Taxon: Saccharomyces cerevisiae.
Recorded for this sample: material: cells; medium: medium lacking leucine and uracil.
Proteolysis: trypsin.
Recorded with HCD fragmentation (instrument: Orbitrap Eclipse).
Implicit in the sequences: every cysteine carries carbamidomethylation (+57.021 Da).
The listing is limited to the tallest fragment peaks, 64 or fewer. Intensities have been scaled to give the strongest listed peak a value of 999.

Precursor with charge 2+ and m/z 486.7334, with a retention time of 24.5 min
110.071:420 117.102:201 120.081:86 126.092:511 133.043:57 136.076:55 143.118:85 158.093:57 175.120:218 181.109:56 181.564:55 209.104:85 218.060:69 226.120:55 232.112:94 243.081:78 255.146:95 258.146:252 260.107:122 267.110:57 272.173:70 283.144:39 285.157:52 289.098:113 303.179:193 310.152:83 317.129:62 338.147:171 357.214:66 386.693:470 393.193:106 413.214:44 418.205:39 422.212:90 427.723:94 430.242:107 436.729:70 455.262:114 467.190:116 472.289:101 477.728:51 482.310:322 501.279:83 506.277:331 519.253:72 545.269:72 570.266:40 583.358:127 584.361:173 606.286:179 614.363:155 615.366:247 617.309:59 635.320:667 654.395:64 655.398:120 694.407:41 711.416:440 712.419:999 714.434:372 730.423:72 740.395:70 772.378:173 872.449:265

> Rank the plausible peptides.
[Acetyl]-SAHELSMR
Chance of being right: 85%

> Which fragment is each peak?
175.120 (y1) | 393.193 (y3) | 506.277 (y4) | 635.320 (y5) | 772.378 (y6) | 386.693 (y6++) | 422.212 (y7++) | 338.147 (b3) | 467.190 (b4) | 158.093 (y1-NH3) | 617.309 (y5-H2O) | 310.152 (a3) | 477.728 (prec-H2O++) | 110.071 (H immonium)